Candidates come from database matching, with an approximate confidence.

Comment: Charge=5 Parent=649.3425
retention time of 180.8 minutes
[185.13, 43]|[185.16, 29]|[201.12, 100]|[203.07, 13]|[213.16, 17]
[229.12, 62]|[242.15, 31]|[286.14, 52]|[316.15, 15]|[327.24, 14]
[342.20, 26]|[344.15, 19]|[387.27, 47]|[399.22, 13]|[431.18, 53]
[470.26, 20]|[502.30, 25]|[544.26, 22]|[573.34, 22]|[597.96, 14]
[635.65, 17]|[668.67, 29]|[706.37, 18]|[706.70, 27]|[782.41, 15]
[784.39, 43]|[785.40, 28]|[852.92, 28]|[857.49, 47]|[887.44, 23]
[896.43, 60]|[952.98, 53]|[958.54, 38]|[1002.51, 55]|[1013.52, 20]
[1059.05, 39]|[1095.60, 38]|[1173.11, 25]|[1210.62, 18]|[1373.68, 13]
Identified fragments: 185.13 = b2, 185.16 = internal IV-CO, 201.12 = internal LS, 203.07 = internal SD, 213.16 = internal IV, 229.12 = internal ID, 242.15 = b3, 286.14 = internal GID, 316.15 = internal DLS, 342.20 = internal IDL, 344.15 = internal DID, 387.27 = y3, 399.22 = internal LGID, 431.18 = internal DLSD, 470.26 = b5, 502.30 = y4, 573.34 = y5, 597.96 = y16^3, 635.65 = y17^3, 668.67 = y18^3, 706.37 = y19^3, 706.70 = y19^3+i, 782.41 = y21^3, 784.39 = y14^2, 785.40 = b8, 852.92 = y15^2, 857.49 = y8, 896.43 = y16^2, 952.98 = y17^2, 958.54 = y9, 1002.51 = y18^2, 1013.52 = b10, 1059.05 = y19^2, 1095.60 = y10, 1173.11 = y21^2, 1210.62 = y11, 1373.68 = y12
Ranked matches:
- ALGIDLSDIDIIVLSHGHYDHTGNLADVLR	99%
Modifications: none
Elemental formula: C143H228N40O46
Calculated mass: 3241.6731 Da
Matched intensity: 95%
Bonds covered: 20 of 29
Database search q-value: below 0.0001
Organism: Chlorobaculum tepidum
Order not shown by the fragments: A1-L2, I4-D5, L6-D8, G17-H18, G23-L25, V28-R30

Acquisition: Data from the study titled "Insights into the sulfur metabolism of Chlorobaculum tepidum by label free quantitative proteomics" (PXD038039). Sample origin: Chlorobaculum tepidum TLS. Conditions of this sample: material: whole cell lysate; time: 20 hours post incubation. The enzyme used for digestion was trypsin. Fragmentation was done with HCD.